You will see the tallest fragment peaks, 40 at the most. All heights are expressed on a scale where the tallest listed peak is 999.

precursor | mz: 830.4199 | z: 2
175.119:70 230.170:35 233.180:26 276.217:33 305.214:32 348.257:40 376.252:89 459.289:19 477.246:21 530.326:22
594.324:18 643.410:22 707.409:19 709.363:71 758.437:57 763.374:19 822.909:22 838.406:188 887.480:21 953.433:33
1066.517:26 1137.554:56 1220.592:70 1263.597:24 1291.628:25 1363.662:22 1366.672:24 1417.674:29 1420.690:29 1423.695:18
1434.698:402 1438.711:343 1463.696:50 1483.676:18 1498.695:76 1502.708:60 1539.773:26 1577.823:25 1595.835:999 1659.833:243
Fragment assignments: y1+ +R 175.119; y6+ 709.363; y7+ +E 838.406; y8+ +D 953.433; y9+ +I 1066.517; y10+ +A 1137.554; b1+ +[TMTpro]-A 376.252; b3+ +M[Oxidation]A 594.324; b4+ +I 707.409; y4-NH3+ 477.246; y11-CH4SO+ 1220.592; b2-CH4SO+ 459.289; b3-CH4SO+ 530.326; b4-CH4SO+ 643.410; b5-CH4SO+ 758.437; b6-CH4SO+ 887.480; a1+ 348.257; parent+ 1659.833; whole tag 305.214
Suggested sequence: [TMTpro]-AM[Oxidation]AIDESQYGVR
Estimated probability: 99%
Modified residues: a TMTpro tag on the N-terminus and oxidation on M2
Molecular formula: C64[13C]7H115N17[15N]2O24S
Intensity explained: 33%
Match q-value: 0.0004
Protein: 17-beta-hydroxysteroid dehydrogenase 14 (LOC103058978, A0A9F2WI73)
Neutral mass: 1658.825 Da
Order taken from the database: S7-V11

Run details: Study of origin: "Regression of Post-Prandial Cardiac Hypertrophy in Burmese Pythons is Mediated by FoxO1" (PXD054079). The material is from Python bivittatus. Sample details: material: heart ventricle tissue; mixed: pooled feeding timepoints (TMT multiplex). The digest was prepared with trypsin. MS/MS acquired on Q Exactive HF-X. Note that fragments of known charge are reported as if singly charged.